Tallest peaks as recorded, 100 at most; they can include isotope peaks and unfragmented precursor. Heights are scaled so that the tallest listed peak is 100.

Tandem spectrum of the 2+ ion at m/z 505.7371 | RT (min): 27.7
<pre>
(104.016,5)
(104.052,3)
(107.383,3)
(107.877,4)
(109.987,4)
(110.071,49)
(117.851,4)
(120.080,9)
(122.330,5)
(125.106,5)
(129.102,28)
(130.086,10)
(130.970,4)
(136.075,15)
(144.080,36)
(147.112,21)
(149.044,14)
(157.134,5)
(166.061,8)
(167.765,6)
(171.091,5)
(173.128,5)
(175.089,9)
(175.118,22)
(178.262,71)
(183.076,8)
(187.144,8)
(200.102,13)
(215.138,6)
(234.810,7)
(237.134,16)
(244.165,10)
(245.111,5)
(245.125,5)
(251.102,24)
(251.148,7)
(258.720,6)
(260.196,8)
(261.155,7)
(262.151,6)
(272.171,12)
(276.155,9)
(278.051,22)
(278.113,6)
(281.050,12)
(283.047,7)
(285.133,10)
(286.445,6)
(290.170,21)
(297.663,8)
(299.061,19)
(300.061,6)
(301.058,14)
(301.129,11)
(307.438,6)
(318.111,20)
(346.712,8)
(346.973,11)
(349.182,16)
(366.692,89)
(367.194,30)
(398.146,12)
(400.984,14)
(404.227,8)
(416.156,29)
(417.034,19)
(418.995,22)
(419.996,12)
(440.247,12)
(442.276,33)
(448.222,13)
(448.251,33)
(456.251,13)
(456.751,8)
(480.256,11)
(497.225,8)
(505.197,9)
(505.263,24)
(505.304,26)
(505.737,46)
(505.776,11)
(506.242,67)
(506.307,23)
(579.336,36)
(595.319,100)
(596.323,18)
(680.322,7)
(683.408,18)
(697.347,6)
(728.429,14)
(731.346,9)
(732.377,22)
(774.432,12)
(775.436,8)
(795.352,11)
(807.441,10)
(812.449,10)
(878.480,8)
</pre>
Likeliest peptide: DYHFVSSR
Assignment confidence: firm, 99%
Error: -2.1 ppm
Matched intensity: 35%
Protein match: Disks large homolog 4 (DLG4, A0A096P2M8)
Residues: 622-629
Observed mass: 1009.460 Da
Order taken from the database: none
Interpreted peaks:
110.071 imm H
120.080 imm F
136.075 imm Y
175.118 y(1)
245.125 y(2)-NH3
251.102 a(2)
262.151 y(2)
349.182 y(3)
366.692 y(6)++
367.194 y(6)++ 13C
398.146 b(3)-H2O
416.156 b(3)
448.222 y(7)++
448.251 y(4)
497.225 parent-NH3++
505.737 parent++
595.319 y(5)
596.323 y(5) 13C
732.377 y(6)

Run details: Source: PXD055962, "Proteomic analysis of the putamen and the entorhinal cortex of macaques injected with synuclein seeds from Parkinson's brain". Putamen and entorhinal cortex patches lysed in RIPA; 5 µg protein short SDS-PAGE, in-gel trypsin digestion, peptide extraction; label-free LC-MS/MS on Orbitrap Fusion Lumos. Sample details: organism: Papio (baboon). Enzymatic digestion was performed using trypsin. Instrument: Orbitrap Fusion Lumos; fragmentation: HCD.